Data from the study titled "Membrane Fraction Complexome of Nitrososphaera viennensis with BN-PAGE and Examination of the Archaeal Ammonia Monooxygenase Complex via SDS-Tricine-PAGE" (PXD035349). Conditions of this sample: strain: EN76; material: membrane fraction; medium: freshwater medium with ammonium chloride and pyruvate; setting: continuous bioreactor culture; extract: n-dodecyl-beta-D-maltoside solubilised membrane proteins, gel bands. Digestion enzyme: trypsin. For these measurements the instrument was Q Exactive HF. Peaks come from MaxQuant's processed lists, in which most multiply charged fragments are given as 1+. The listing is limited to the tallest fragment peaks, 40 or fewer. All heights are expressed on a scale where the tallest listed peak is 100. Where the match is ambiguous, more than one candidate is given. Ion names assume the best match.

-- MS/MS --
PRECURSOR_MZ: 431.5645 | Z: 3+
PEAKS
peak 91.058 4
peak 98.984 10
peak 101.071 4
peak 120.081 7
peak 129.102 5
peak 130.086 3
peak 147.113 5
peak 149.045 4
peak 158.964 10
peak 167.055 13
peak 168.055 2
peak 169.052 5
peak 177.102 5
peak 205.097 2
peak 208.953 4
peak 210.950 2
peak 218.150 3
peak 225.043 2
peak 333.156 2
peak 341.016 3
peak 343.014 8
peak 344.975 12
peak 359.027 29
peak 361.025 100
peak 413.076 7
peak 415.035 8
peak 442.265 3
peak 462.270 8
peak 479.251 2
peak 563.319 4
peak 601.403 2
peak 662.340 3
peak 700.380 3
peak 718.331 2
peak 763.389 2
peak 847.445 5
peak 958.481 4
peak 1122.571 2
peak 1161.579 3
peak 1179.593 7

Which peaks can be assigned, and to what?
immonium Q 101.071, immonium F 120.081, y1-H2O 129.102, y1-NH3 130.086, y1 147.113, y2 218.150, y4 462.270, y8-H2O²⁺ 479.251, y5 563.319, y6 700.380, y7 847.445, y8-NH3 958.481, y9 1122.571, y10-H2O 1161.579, y10 1179.593

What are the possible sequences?
IGFQFHTPFAK - 99%